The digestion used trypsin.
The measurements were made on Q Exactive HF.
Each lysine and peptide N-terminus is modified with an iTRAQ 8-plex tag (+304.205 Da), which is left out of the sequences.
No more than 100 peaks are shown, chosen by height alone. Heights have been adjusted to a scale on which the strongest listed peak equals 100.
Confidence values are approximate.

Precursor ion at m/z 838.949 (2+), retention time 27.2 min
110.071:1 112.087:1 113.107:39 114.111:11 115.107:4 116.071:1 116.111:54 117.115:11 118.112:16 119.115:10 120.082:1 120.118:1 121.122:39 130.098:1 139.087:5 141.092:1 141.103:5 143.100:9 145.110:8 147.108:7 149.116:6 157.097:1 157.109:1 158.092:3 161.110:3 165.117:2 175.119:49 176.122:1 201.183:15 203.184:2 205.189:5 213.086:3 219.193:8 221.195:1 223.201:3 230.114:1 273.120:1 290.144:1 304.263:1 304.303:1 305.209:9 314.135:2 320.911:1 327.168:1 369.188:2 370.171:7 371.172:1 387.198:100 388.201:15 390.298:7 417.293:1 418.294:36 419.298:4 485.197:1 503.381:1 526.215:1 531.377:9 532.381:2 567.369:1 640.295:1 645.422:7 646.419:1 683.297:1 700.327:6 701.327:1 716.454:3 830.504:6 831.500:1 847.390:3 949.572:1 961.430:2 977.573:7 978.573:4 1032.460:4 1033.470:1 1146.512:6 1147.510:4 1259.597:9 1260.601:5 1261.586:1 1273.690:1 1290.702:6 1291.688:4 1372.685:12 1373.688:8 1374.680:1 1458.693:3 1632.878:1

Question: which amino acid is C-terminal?
Arginine, symbol R.

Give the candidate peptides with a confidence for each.
LINANFPTDPDR
Probability correct: 99%

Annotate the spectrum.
{"387.198": "y3", "116.111": "reporter ion", "175.119": "y1", "113.107": "reporter ion", "121.122": "reporter ion", "418.294": "b1", "118.112": "reporter ion", "388.201": "y3 13C", "117.115": "reporter ion", "114.111": "reporter ion", "119.115": "reporter ion", "531.377": "b2", "1259.597": "y11", "305.209": "cleaved tag", "370.171": "y3-NH3", "977.573": "b6", "645.422": "b3", "390.298": "a1", "830.504": "b5", "700.327": "y6", "1146.512": "y10", "1290.702": "b9", "1260.601": "y11 13C", "115.107": "reporter ion", "1147.510": "y10 13C", "978.573": "b6 13C", "419.298": "b1 13C", "1032.460": "y9", "716.454": "b4", "847.390": "y7", "158.092": "y1-NH3", "213.086": "int. DP", "532.381": "b2 13C", "369.188": "y3-H2O", "961.430": "y8", "314.135": "int. PTD", "949.572": "a6", "831.500": "b5 13C", "176.122": "y1 13C", "683.297": "y6-NH3", "701.327": "y6 13C", "273.120": "y2-NH3", "120.118": "reporter ion", "112.087": "R-NH3 immonium", "1033.470": "y9 13C", "1273.690": "b9-NH3", "503.381": "a2", "157.109": "y1-H2O", "290.144": "y2", "371.172": "y3-NH3 13C", "526.215": "int. PTDPD", "485.197": "y4-NH3"}

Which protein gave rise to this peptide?
S-formylglutathione hydrolase (A0A3Q1EC95), residues 131 to 142.